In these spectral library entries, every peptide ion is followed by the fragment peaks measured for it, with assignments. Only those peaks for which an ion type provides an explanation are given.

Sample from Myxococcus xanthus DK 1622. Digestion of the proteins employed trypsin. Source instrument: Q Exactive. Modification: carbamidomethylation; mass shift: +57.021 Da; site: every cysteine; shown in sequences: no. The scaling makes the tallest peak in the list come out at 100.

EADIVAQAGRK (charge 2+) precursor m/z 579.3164
84.045 10 imm. E-H2O
84.082 26 imm. K-NH3
86.097 100 imm. L/I
88.040 9 imm. D
101.072 24 imm. Q
129.102 16 y1-H2O
130.087 8 y1-NH3
147.113 13 y1
173.092 26 a2
183.077 13 b2-H2O
201.124 35 internal-DI-CO
229.119 8 internal-DI
298.105 31 b3-H2O
316.115 40 b3
360.235 11 y3
401.202 11 a4
411.187 13 b4-H2O
429.197 10 b4
431.275 11 y4
559.332 12 y5
630.370 76 y6
729.438 55 y7
957.558 10 y9
Match probability: 0.99